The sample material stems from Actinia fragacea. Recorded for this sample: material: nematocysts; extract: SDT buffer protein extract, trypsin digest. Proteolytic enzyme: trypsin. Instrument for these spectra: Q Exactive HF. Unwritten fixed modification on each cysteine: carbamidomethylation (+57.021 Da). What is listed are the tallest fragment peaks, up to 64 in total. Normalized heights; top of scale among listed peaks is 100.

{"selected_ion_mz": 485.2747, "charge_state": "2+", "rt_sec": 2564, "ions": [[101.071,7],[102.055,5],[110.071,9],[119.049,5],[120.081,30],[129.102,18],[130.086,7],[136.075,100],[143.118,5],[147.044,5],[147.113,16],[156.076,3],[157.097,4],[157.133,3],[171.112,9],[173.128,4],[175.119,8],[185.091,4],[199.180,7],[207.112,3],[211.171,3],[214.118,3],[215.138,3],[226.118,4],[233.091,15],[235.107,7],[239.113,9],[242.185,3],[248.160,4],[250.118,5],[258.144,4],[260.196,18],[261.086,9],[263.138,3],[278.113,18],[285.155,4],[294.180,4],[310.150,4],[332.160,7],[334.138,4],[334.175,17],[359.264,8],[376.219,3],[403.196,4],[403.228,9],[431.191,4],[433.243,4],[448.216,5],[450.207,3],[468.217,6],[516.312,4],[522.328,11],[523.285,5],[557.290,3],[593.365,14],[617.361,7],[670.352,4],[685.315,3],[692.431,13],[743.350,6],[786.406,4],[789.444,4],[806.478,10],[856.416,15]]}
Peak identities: 147.113 y1 +K; 260.196 y2 +L; 359.264 y3 +V; 522.328 y4 +Y; 593.365 y5 +A; 692.431 y6 +V; 806.478 y7 +N; 278.113 b2 +YN; 448.216 b4 +VA; 129.102 y1-H2O; 130.086 y1-NH3; 242.185 y2-H2O; 789.444 y7-NH3; 261.086 b2-NH3; 431.191 b4-NH3; 250.118 a2; 143.118 int(VA-CO); 171.112 int(VA); 207.112 int(AY-CO); 214.118 int(NV); 235.107 int(AY); 263.138 int(YV); 285.155 int(NVA); 334.175 int(VAY); 376.219 int(YVL); 433.243 int(VAYV); 136.075 imm Y
What it could be:
- YNVAYVLK, probability 99%
Mods: none
Molecular formula: C47H72N10O12
Monoisotopic mass: 968.5331 Da
Error: +1.8 ppm
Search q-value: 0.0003
Source protein: COMM domain-containing protein 5 (LOC116307713, A0A6P8J2S8)
Protein positions: 197-204